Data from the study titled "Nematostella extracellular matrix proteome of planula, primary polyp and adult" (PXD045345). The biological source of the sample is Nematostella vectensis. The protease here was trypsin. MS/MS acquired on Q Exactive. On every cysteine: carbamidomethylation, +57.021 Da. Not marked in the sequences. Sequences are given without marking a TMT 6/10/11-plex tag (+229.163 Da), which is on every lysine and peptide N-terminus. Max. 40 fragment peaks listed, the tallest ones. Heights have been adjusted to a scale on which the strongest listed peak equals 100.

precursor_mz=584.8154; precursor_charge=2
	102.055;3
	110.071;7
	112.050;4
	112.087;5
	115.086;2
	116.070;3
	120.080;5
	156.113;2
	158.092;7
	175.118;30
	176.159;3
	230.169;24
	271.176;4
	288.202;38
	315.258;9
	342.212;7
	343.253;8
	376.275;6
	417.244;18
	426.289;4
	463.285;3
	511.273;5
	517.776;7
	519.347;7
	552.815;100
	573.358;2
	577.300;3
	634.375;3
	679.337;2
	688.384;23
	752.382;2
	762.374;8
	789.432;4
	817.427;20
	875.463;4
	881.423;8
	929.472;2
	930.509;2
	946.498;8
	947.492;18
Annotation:
102.055 → immonium E
112.087 → immonium R-NH3
120.080 → immonium F
158.092 → y1-NH3
175.118 → y1
230.169 → cleaved tag
271.176 → y2-NH3
288.202 → y2
315.258 → a1
343.253 → b1
417.244 → y3
426.289 → b2-CH4SO
552.815 → parent-CH4SO^2
573.358 → b3-CH4SO
679.337 → y5
688.384 → b4-CH4SO
752.382 → b4
762.374 → y6-CH4SO
817.427 → b5-CH4SO
881.423 → b5
930.509 → b6-CH4SO
Suggested sequence: LM[Oxidation]FDELR
Estimated confidence: 0.99
Modified residues: oxidation on M2
Calculated mass: 1167.6161 Da
Intensity explained: 76%
Bond coverage: 5 of 6